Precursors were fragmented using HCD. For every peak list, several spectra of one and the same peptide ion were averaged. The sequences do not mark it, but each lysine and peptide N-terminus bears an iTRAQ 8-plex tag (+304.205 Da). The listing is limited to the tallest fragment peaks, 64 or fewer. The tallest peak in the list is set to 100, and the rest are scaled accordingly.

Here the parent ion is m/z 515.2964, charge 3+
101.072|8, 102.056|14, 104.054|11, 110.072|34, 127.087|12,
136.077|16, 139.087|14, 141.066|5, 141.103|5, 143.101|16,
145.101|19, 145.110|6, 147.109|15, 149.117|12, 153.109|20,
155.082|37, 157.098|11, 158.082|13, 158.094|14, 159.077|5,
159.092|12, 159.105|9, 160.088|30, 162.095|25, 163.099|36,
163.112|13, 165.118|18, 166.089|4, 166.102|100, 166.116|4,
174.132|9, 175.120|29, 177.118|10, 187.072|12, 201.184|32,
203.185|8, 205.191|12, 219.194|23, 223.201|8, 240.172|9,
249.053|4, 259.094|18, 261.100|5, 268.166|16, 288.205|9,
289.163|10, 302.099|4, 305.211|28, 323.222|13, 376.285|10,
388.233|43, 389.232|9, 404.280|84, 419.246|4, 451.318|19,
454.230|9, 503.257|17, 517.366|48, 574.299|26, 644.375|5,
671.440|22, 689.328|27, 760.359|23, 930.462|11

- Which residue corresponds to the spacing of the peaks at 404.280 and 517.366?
  The match is leucine or isoleucine (L/I): gap 113.086, residue mass 113.084.

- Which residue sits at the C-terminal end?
  Arginine, symbol R.

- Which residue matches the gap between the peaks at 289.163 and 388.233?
  The step is 99.070; valine (V) has residue mass 99.068 and matches it.

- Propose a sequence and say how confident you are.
  VIPGLADADVGGR (almost certain, 99%)

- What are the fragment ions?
  y1	175.12
y3	289.16
y4	388.23
y5	503.26
y6	574.30
y7	689.33
y8	760.36
y10	930.46
b1	404.28
b2	517.37
b4	671.44
y1-17	158.09
a1	376.29
int(IPG)	268.17
int(DAD)	302.10
int(PGLAD)	454.23
intact tag	305.21
y4 13C	389.23

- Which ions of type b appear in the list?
  b1, b2 and b4.